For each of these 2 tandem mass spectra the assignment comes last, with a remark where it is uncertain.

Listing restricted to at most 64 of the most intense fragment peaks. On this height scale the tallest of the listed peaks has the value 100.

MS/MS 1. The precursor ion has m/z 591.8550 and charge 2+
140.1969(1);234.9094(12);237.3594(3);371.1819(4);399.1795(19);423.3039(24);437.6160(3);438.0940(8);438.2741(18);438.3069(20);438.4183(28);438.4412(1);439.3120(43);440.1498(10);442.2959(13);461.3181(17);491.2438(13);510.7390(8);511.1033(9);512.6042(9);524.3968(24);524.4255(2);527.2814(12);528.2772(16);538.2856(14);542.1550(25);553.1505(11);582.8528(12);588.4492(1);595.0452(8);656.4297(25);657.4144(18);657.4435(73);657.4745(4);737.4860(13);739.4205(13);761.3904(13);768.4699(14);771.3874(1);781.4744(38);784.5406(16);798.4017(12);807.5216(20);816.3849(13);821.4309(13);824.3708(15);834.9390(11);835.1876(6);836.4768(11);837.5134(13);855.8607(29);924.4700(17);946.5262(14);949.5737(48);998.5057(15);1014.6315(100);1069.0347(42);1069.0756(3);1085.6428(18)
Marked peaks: y9 = 1014.6315; b9 = 949.5737; y6 = 656.4297; int(KPVL) = 438.3069; b4 = 399.1795; y10 = 1085.6428; y7 = 784.5406; y4-H2O = 442.2959; b5 = 527.2814; p-H2O(2+) = 582.8528; b8 = 836.4768
Top candidate: PATEKPVLLSK (85%)

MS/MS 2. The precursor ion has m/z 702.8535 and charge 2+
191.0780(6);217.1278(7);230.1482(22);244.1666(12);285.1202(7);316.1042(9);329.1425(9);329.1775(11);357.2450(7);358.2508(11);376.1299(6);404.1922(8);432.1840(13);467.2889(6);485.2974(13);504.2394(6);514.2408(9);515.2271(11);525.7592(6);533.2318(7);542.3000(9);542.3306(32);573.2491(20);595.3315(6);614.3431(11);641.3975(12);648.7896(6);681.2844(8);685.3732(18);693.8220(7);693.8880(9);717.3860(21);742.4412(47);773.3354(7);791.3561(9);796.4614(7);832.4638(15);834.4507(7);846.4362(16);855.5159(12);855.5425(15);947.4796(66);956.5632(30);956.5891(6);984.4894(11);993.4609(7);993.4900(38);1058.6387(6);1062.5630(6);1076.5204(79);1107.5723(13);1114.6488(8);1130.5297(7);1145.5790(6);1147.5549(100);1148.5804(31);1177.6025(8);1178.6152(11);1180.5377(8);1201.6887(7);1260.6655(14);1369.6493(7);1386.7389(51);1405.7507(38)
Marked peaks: y10 = 1147.5549; y9 = 1076.5204; y8 = 947.4796; a2 = 230.1482; b5 = 573.2491; y7 = 832.4638; y11 = 1260.6655; b3 = 329.1775; y5 = 614.3431; b7 = 791.3561; int(AEQ) = 329.1425; y3 = 357.2450; b7-H2O = 773.3354; y10-NH3 = 1130.5297
Top candidate: [+57.0215]-SLAEDFAEQPIK (80%)

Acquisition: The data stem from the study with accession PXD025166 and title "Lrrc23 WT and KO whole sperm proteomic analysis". Sampled organism(s): Mus musculus. The study asks how loss of LRRC23, a protein needed to stabilise the sperm axoneme, changes the sperm proteome. Whole sperm from Lrrc23 wild-type and knockout mice were compared by label-free proteomics, one run per genotype. The digestion used trypsin. These spectra were measured on timsTOF Pro.